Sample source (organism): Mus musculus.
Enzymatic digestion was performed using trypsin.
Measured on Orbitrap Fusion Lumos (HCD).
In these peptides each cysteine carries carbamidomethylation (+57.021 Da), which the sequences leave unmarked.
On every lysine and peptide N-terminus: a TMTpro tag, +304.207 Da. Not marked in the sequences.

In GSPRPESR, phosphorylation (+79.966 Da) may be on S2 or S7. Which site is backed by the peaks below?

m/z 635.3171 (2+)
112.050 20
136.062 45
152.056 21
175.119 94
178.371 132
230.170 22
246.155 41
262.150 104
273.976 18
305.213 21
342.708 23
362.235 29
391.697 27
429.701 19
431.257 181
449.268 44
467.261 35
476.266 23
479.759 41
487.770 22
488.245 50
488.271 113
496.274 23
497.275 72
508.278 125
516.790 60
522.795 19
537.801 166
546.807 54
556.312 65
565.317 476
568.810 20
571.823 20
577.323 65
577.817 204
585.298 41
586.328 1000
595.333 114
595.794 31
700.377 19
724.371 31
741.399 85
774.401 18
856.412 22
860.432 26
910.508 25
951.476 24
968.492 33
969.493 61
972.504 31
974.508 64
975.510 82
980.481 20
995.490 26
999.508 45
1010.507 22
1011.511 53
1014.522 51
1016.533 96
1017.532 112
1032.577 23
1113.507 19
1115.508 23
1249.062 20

Ion(s) y2 at 262.150, y4 at 488.245 and y6 at 741.399: match for S2, no match for S7. Position of the modification: S2. Written out: GS[Phospho]PRPESR.

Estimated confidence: 0.98
Fragment ions: 586.33 prec-H3PO4++, 431.26 b2-H3PO4, 262.15 y2, 175.12 y1, 741.40 y6, 488.25 y4, 724.37 y6-NH3, 362.24 b1, 391.70 b4++, 910.51 b6-H3PO4, 342.71 b4-H3PO4++, 305.21 whole tag